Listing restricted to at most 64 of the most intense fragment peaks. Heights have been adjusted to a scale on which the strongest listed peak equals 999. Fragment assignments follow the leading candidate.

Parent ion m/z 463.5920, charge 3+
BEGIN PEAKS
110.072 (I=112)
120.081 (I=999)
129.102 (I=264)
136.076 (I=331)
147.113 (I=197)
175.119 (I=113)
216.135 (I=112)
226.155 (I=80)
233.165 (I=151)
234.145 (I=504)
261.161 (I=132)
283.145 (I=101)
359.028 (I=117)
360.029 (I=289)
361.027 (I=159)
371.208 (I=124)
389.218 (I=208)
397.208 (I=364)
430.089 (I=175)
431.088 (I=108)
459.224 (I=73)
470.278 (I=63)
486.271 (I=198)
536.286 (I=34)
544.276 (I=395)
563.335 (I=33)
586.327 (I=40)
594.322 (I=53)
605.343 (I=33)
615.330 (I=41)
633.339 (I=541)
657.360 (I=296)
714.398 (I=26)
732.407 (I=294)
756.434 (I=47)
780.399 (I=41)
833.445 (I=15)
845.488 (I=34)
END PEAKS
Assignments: y1 +K 147.113, y2 +S 234.145, y3 +Y 397.208, y4 +F 544.276, y5 +L 657.360, y6 +V 756.434, b2 +KP 226.155, b3 +Y 389.218, b4 +P 486.271, b5 +F 633.339, b6 +V 732.407, b7 +L 845.488, y1-H2O 129.102, y2-H2O 216.135, b3-H2O 371.208, b5-H2O 615.330, b6-H2O 714.398, a5 605.343, internal-LF-CO 233.165, internal-LF 261.161, immonium F 120.081, immonium Y 136.076
Sequence: KPYPFVLFYSK 0.99
Mods: none
Formula: C72H101N13O15
Precursor error: +0.1 ppm
Intensity explained: 78%
Cleavages seen: 9 of 10
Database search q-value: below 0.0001
Neutral mass: 1387.754 Da

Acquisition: Sample species: Mus musculus. Sample conditions: material: nuclear extract; extract: GFP-trap immunoprecipitate. Enzymatic digestion was performed using trypsin. The mass spectrometer used was Q Exactive HF-X, with HCD as the fragmentation method.